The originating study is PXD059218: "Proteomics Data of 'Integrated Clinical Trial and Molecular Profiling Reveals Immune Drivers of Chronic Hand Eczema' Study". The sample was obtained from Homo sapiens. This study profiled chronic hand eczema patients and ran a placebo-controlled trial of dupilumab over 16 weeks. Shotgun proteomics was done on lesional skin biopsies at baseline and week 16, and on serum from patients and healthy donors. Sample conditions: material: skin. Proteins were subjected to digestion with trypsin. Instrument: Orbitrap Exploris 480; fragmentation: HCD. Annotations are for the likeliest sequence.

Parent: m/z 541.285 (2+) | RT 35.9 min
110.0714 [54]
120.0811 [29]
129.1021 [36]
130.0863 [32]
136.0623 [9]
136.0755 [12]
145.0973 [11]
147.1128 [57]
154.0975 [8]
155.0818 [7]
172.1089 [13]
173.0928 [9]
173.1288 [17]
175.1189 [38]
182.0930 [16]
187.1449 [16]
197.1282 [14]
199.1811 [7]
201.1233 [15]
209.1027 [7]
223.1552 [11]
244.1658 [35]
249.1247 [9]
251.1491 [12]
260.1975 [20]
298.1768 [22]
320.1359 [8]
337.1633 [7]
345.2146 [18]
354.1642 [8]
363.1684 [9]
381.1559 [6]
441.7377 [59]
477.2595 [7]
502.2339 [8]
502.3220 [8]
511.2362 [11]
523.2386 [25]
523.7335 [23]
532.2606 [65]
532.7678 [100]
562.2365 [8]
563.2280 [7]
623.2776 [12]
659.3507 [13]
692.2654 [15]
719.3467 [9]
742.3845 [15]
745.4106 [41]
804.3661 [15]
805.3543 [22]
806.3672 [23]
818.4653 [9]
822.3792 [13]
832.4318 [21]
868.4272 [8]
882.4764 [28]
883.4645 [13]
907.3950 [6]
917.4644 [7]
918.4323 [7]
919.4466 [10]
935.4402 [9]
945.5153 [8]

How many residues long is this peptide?
10 residues.

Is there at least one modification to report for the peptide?
None to report.

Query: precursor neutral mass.
The value is 1080.555 Da, the product of (m/z − 1.00728) and 2.

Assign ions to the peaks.
y(1) 147.1128 | y(2) 260.1975 | y(4) 502.3220 | y(7) 745.4106 | y(8) 882.4764 | y(8)++ 441.7377 | y(9)++ 477.2595 | b(3) 337.1633 | b(8) 822.3792 | y(1)-H2O 129.1021 | y(1)-NH3 130.0863 | b(2)-H2O 182.0930 | b(3)-NH3 320.1359 | b(6)-H2O 562.2365 | b(6)-NH3 563.2280 | b(7)-NH3 692.2654 | b(8)-H2O 804.3661 | b(8)-NH3 805.3543 | b(9)-H2O 917.4644 | b(9)-NH3 918.4323 | a(2) 172.1089 | prec-NH3++ 532.7678 | int(AH) 209.1027 | immonium H 110.0714

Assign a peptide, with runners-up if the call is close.
QAHGADELLK [99%]

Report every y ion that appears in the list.
y1, y2, y4, y7, y8 and y9.

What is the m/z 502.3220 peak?
You are looking at y(4) at m/z 502.3220, which corresponds to the last 4 residues (ELLK), charge 1+.

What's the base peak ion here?
The ion prec-NH3++ accounts for m/z 532.7678: the whole peptide after loss of ammonia.

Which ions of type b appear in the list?
b3 and b8.